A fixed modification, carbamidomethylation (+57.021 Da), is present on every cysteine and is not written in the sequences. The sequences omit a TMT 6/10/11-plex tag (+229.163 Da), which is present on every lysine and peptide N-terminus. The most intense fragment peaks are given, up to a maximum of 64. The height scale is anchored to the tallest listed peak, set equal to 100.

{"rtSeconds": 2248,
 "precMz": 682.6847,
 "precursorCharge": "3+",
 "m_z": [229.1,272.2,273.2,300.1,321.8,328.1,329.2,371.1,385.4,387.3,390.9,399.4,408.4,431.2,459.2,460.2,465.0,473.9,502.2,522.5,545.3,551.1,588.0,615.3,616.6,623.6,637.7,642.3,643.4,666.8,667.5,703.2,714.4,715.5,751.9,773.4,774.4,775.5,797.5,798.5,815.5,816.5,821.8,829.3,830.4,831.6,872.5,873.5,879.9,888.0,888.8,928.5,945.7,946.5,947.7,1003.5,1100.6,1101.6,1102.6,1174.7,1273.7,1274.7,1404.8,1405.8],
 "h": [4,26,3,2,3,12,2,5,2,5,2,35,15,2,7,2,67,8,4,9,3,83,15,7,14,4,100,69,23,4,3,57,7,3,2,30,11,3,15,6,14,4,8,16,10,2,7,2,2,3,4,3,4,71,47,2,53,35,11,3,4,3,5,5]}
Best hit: SIGQVTMPMVMPSADPR, almost certain, 99%
PTMs: only the fixed ones | Monoisotopic mass: 2045.0311 Da | Mass error: +0.6 ppm | Share of listed intensity explained: 76% | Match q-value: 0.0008 | Source protein: RING finger protein 214 (RNF214, Q8ND24) | Position in protein: 466-482 | Protein's organism: Homo sapiens | Measured neutral mass: 2045.032 Da
Peak labels: y(2) at 272.2, y(5) at 545.3, y(6) at 642.3, y(6) 2+ at 321.8, y(7) at 773.4, y(8) at 872.5, y(9) at 1003.5, y(9) 2+ at 502.2, y(10) at 1100.6, y(10) 2+ at 551.1, y(11) 2+ at 616.6, y(12) 2+ at 666.8, b(4) at 615.3, b(5) at 714.4, b(6) at 815.5, b(6) 2+ at 408.4, b(7) at 946.5, b(8) 2+ at 522.5, b(9) at 1174.7, b(9) 2+ at 588.0, b(10) at 1273.7, b(10) 2+ at 637.7, b(11) at 1404.8, b(11) 2+ at 703.2, b(15) 2+ at 888.0, b(6)-H2O at 797.5, b(7)-H2O at 928.5, y(6) isotope at 643.4, b(5) isotope at 715.5, y(7) isotope at 774.4, b(6) isotope at 816.5, y(8) isotope at 873.5, b(7) isotope at 947.7, y(10) isotope at 1101.6, b(10) isotope at 1274.7, b(11) isotope at 1405.8

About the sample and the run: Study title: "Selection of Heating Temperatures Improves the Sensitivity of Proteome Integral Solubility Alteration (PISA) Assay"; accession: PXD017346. Organism(s): Homo sapiens. Sample conditions: material: cell line lysate. Protein digestion was performed with trypsin. The fragmentation method was CID, and the measurements were made on Orbitrap Fusion. Expect fragment mass errors of up to 0.5 m/z.